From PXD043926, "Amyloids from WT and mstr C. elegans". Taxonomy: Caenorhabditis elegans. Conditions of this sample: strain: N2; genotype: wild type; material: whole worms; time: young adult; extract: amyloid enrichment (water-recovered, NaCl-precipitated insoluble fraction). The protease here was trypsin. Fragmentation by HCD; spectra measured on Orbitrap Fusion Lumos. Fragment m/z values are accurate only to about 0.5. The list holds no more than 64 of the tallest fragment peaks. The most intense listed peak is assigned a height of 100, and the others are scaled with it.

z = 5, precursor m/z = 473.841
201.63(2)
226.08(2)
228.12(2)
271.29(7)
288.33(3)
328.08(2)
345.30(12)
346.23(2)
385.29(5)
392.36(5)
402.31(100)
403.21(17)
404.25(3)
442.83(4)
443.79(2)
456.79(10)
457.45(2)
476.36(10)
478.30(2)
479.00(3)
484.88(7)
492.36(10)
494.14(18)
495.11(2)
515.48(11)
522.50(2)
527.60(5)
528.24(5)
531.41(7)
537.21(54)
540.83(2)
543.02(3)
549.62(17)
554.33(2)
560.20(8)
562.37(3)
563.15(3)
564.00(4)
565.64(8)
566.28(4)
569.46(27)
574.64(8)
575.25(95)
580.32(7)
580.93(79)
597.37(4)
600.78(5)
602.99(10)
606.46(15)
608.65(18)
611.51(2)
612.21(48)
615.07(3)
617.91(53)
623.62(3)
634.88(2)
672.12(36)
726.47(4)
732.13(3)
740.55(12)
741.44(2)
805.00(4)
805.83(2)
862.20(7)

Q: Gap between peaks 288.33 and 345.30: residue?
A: Measured gap 56.97 versus residue mass 57.02: a match to glycine (G).

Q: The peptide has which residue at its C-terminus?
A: It is arginine (R).

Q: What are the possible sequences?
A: LRRDLEEANMNHENQLGGLR (0.99)

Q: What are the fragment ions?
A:
- 288.33: y2
- 345.30: y3
- 402.31: y4
- 515.48: y5
- 569.46: y10^2
- 634.88: y11^2
- 456.79: b7^2
- 492.36: b8^2
- 549.62: b9^2
- 615.07: b10^2
- 672.12: b11^2
- 494.14: b12^3
- 805.00: b13^2
- 537.21: b13^3
- 862.20: b14^2
- 575.25: b14^3
- 617.91: b15^3
- 385.29: y4-NH3
- 740.55: b12^2 or y7-NH3
- 403.21: y4+i

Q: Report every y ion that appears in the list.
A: y2, y3, y4, y5, y10 and y11.